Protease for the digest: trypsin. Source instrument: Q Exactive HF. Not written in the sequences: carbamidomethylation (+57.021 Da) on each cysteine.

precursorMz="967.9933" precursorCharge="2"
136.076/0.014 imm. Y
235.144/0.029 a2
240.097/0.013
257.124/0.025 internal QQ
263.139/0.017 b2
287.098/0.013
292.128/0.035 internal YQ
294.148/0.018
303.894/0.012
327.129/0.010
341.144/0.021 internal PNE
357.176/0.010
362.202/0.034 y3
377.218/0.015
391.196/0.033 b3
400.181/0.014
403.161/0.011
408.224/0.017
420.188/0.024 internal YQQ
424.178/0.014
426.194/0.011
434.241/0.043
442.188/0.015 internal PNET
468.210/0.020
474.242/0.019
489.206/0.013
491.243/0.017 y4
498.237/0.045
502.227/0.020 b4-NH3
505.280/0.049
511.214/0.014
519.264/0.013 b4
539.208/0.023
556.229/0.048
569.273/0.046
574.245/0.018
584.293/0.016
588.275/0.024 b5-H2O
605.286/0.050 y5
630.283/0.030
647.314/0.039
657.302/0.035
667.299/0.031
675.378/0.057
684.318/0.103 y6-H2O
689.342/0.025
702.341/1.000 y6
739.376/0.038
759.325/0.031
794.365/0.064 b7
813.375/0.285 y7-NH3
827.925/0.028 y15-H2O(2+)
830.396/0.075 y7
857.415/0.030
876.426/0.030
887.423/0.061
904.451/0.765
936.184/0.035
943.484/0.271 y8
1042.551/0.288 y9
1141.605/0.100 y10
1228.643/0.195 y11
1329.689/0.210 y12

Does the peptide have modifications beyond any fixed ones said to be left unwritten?
No modification to report.

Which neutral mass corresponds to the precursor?
1933.972 Da, from (m/z − 1.00728) × 2.

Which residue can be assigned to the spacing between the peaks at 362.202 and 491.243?
A difference of 129.041 is observed; it matches glutamate (E), residue mass 129.043.

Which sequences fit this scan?
VYQQSTSVVLQPNETNK
Confidence: almost certain
Alternatives: nothing close

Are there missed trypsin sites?
Count: 0.

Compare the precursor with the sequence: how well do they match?
Calculated m/z: 967.9945; error: -1.3 ppm.

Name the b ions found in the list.
b2, b3, b4 and b7.

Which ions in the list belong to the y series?
y3, y4, y5, y6, y7, y8, y9, y10, y11 and y12.